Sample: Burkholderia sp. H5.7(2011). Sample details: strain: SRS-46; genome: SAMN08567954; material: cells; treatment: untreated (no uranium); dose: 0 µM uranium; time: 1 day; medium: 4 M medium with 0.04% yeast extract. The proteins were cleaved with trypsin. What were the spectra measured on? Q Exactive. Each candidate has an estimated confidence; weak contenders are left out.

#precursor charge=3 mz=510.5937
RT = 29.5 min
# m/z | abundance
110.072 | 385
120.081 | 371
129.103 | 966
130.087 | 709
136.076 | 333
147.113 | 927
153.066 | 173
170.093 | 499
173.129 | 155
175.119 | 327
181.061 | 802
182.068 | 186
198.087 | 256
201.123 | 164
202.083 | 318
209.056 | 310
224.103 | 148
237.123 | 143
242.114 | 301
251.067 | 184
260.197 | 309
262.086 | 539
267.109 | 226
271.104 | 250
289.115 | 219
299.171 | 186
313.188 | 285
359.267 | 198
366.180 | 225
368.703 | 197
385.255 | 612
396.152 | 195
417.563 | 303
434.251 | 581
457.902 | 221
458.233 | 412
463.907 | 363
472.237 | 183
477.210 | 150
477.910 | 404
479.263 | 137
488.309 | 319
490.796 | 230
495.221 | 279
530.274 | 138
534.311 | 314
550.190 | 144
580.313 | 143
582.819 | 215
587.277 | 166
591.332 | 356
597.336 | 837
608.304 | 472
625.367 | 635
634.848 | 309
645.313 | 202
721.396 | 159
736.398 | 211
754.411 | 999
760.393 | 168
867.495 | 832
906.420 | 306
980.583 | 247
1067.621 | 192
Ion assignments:
147.11 y1 +K
260.20 y2 +I
359.27 y3 +V
488.31 y4 +E
625.37 y5 +H
313.19 y5²⁺
754.41 y6 +E
867.50 y7 +I
434.25 y7²⁺
980.58 y8 +L
490.80 y8²⁺
1067.62 y9 +S
534.31 y9²⁺
591.33 y10²⁺ +N
634.85 y11²⁺ +S
262.09 b2 +NM[Oxidation]
550.19 b5 +SNS
129.10 y1-H2O
130.09 y1-NH3
736.40 y6-H2O
368.70 y6-H2O²⁺
582.82 y10-NH3²⁺
198.09 b2-CH4SO
173.13 int(SL-CO)
201.12 int(SL)
202.08 int(SN)
267.11 int(EH)
271.10 int(SNS-H2O)
289.12 int(SNS)
366.18 int(HEV)
396.15 int(EHE)
479.26 int(HEVI)
495.22 int(EHEV)
110.07 H immonium
Best candidate: NM[Oxidation]SNSLIEHEVIK
Probability: 0.99
Elemental formula: C64H108N18O23S
Precursor error: +2.4 ppm
Share of listed intensity explained: 58%
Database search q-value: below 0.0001
Observed mass: 1528.759 Da
Order taken from the database: N1-M2